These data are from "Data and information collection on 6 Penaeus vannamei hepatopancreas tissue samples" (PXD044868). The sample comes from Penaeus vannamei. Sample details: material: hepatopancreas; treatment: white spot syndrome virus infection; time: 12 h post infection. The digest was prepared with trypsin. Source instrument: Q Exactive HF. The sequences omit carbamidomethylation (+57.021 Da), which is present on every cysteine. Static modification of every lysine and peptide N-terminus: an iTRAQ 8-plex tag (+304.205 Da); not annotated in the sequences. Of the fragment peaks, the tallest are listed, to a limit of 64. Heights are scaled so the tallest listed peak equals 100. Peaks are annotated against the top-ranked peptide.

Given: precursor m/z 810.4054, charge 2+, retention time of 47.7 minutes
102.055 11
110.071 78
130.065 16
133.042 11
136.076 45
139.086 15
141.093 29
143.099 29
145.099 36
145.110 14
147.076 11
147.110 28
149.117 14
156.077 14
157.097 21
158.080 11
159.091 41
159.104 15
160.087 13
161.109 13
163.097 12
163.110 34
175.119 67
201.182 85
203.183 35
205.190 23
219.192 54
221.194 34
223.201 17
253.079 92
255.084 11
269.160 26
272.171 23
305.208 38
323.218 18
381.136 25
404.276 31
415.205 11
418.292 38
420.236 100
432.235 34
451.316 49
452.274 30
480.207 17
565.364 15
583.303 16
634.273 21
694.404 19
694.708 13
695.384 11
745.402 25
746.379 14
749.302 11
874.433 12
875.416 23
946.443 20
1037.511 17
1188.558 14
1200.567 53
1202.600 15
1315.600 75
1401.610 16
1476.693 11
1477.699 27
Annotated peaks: 175.119 = y1, 432.235 = y3, 745.402 = y6, 874.433 = y7, 1037.511 = y8, 1200.567 = y9, 420.236 = b1, 583.303 = b2, 746.379 = b3, 875.416 = b4, 946.443 = b5, 1188.558 = b7, 415.205 = y3-NH3, 102.055 = imm(E), 136.076 = imm(Y), 159.091 = imm(W)
Potential peptides:
1) DYYEALEWAR, 99%
Molecular formula: C68[13C]7H106N17[15N]O22
Calculated mass: 1618.7934 Da
Error: +1.7 ppm
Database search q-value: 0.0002
Source protein: Niemann-pick C1 (C7M84_020508, A0A3R7MH51)
Taxon: Penaeus vannamei
Observed mass: 1618.796 Da
Residues whose order the peaks leave open: L6-E7, W8-A9